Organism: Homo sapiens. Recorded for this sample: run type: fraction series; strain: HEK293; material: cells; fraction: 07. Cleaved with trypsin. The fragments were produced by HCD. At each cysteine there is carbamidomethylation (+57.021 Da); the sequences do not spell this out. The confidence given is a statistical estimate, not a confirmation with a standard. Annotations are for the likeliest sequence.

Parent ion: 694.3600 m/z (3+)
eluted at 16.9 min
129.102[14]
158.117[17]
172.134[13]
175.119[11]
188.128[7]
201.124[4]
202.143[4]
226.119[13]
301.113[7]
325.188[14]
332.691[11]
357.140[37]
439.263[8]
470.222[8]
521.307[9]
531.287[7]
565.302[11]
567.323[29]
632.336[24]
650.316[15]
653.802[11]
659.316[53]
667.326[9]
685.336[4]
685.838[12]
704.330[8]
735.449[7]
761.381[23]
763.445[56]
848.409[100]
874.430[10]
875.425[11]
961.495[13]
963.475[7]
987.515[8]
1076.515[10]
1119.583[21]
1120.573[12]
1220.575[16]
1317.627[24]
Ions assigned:
m/z 175.12: y1 +R
m/z 531.29: y4 +QVE
m/z 632.34: y5 +T
m/z 761.38: y6 +E
m/z 848.41: y7 +S
m/z 961.50: y8 +I
m/z 1076.52: y9 +D
m/z 1220.58: y11 +GS
m/z 1317.63: y12 +P
m/z 659.32: y12++
m/z 567.32: b5
m/z 332.69: b6++ +P
m/z 763.45: b7 +V
m/z 1119.58: b11
m/z 650.32: y12-H2O++
m/z 226.12: b2-NH3
m/z 987.52: b10-NH3
m/z 735.45: a7
m/z 201.12: int(IS)
m/z 325.19: int(PQV)
m/z 357.14: int(PGSD)
m/z 470.22: int(PGSDI)
m/z 521.31: int(PQVPV)
Call: NKPQVPVPGSDISETQVER as its M+1 isotope, probable, 90%
PTMs: none
Molecular formula: C88H146N26O32
Monoisotopic mass: 2079.0596 Da
Matched intensity: 76%
Source protein: PIN2/TERF1-interacting telomerase inhibitor 1 (PINX1, Q96BK5)
Protein positions: 191-209
Precursor neutral mass: 2080.058 Da (M+1 peak)
Residues the ladder does not order: N1-V5, G9-S10, Q16-E18